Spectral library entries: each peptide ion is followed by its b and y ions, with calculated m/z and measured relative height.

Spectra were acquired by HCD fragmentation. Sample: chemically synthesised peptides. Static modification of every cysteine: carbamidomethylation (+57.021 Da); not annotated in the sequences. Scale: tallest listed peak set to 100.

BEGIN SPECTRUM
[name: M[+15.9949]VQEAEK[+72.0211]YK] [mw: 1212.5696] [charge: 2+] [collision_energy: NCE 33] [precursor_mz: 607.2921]
147.113 : 26 y1+
247.111 : 39 b2+
310.176 : 41 y2+
355.690 : 2 y5++
375.170 : 30 b3+
484.240 : 2 y7++
504.212 : 7 b4+
510.292 : 53 y3+
575.249 : 2 b5+
639.335 : 32 y4+
704.292 : 2 b6+
710.372 : 72 y5+
839.415 : 83 y6+
904.408 : 1 b7+
967.473 : 100 y7+
1066.542 : 22 y8+
END SPECTRUM

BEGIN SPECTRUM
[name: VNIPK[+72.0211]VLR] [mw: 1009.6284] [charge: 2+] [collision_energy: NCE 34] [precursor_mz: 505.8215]
175.119 : 11 y1+
214.119 : 55 b2+
288.203 : 3 y2+
294.197 : 1 y4++
327.203 : 2 b3+
342.724 : 25 y5++
387.271 : 4 y3+
399.266 : 2 y6++
587.388 : 9 y4+
684.440 : 100 y5+
797.524 : 17 y6+
911.567 : 9 y7+
END SPECTRUM

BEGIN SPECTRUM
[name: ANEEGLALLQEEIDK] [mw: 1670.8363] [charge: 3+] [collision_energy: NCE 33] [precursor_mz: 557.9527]
147.113 : 56 y1+
186.087 : 22 b2+
262.140 : 63 y2+
315.130 : 18 b3+
375.224 : 32 y3+
437.729 : 13 y7++
501.194 : 9 b5+
504.266 : 37 y4+
614.278 : 21 b6+
633.309 : 79 y5+
685.315 : 33 b7+
761.368 : 83 y6+
798.399 : 18 b8+
874.452 : 100 y7+
987.536 : 29 y8+
1058.573 : 11 y9+
END SPECTRUM

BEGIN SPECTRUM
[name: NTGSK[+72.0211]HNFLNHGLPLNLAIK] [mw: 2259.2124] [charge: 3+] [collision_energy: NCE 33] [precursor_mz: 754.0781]
147.113 : 65 y1+
216.098 : 30 b2+
260.197 : 36 y2+
331.234 : 17 y3+
538.335 : 35 y10++
558.361 : 14 y5+
595.356 : 15 y11++
690.326 : 35 b12++
697.326 : 18 b6+
746.868 : 38 b13++
768.498 : 100 y7+
850.983 : 39 y15++
908.958 : 52 b16++
938.603 : 54 y9+
965.500 : 21 b17++
1001.019 : 14 b18++
1023.068 : 19 y18++
1071.522 : 13 b9+
1185.565 : 31 b10+
1492.729 : 13 b13+
END SPECTRUM

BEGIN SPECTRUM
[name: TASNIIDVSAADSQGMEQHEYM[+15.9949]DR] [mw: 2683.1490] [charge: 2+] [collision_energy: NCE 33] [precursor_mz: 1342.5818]
173.092 : 26 b2+
175.119 : 69 y1+
374.167 : 86 b4+
487.251 : 100 b5+
600.245 : 25 y4+
715.362 : 29 b7+
866.346 : 34 y6+
1123.447 : 21 y8+
1526.600 : 34 y12+
END SPECTRUM

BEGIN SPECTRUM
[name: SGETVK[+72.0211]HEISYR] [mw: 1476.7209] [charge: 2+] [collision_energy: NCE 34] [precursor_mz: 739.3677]
145.061 : 10 b2+
175.119 : 29 y1+
274.103 : 20 b3+
338.182 : 13 y2+
375.151 : 19 b4+
402.704 : 12 y6++
425.214 : 25 y3+
474.219 : 6 b5+
502.762 : 19 y7++
538.298 : 24 y4+
552.296 : 5 y8++
602.820 : 15 y9++
667.341 : 48 y5+
674.336 : 3 b6+
695.852 : 5 y11++
804.400 : 100 y6+
811.394 : 6 b7+
940.437 : 10 b8+
1004.516 : 94 y7+
1053.521 : 6 b9+
1103.584 : 26 y8+
1204.632 : 14 y9+
1333.675 : 2 y10+
END SPECTRUM

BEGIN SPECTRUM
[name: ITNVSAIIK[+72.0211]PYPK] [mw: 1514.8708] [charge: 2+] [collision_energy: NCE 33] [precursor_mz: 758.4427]
147.113 : 24 y1+
215.139 : 17 b2+
244.166 : 72 y2+
329.182 : 35 b3+
407.229 : 7 y3+
428.250 : 9 b4+
504.282 : 100 y4+
586.320 : 8 b6+
704.398 : 41 y5+
817.482 : 35 y6+
930.566 : 29 y7+
1001.603 : 35 y8+
1088.635 : 100 y9+
1187.703 : 15 y10+
1301.746 : 14 y11+
1402.794 : 3 y12+
END SPECTRUM

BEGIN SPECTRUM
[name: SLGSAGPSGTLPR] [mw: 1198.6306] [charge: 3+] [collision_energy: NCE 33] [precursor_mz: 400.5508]
175.119 : 100 y1+
201.123 : 51 b2+
258.145 : 14 b3+
272.172 : 16 y2+
385.256 : 12 y3+
471.754 : 2 y10++
486.303 : 23 y4+
543.325 : 6 y5+
784.431 : 5 y8+
END SPECTRUM

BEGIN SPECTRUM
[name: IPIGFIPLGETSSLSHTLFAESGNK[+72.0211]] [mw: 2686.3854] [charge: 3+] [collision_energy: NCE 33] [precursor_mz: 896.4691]
110.071 : 16 y1++
211.144 : 60 b2+
324.228 : 5 b3+
381.250 : 18 b4+
528.318 : 52 b5+
606.273 : 14 y5+
641.402 : 20 b6+
677.310 : 16 y6+
824.378 : 20 y7+
918.934 : 23 y17++
937.463 : 16 y8+
975.476 : 13 y18++
1024.003 : 100 y19++
1038.510 : 21 y9+
1080.545 : 11 y20++
1175.569 : 13 y10+
1182.589 : 7 y22++
1262.601 : 22 y11+
1375.685 : 6 y12+
1549.749 : 10 y14+
1650.797 : 10 y15+
END SPECTRUM

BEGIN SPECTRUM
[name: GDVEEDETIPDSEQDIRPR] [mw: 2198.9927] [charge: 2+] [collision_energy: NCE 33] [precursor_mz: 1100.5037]
175.119 : 22 y1+
272.124 : 13 b3+
272.172 : 32 y2+
401.167 : 18 b4+
428.273 : 9 y3+
530.209 : 7 b5+
541.357 : 100 y4+
606.802 : 47 y10++
645.236 : 7 b6+
656.384 : 4 y5+
663.344 : 16 y11++
713.868 : 29 y12++
774.279 : 12 b7+
778.389 : 87 y13++
784.442 : 14 y6+
835.903 : 20 y14++
875.326 : 16 b8+
900.424 : 15 y15++
964.945 : 8 y16++
988.411 : 10 b9+
1000.517 : 69 y8+
1014.479 : 96 y17++
1212.597 : 71 y10+
1325.681 : 4 y11+
1426.729 : 6 y12+
1928.836 : 5 b17+
END SPECTRUM

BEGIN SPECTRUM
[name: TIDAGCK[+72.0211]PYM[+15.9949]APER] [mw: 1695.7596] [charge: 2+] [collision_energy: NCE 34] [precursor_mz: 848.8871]
175.119 : 100 y1+
215.139 : 1 b2+
330.166 : 11 b3+
401.203 : 1 b4+
697.310 : 5 b12++
761.831 : 2 b13++
782.350 : 2 y6+
END SPECTRUM

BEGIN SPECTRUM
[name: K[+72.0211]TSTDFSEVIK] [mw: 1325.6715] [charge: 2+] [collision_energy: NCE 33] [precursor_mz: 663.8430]
147.113 : 31 y1+
260.197 : 22 y2+
359.265 : 19 y3+
488.308 : 19 y4+
722.408 : 20 y6+
938.483 : 100 y8+
END SPECTRUM

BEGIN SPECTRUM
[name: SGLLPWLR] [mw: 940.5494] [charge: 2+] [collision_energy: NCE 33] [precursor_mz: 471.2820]
145.061 : 8 b2+
175.119 : 23 y1+
258.145 : 19 b3+
288.203 : 3 y2+
371.229 : 5 b4+
571.335 : 100 y4+
684.419 : 59 y5+
797.503 : 15 y6+
END SPECTRUM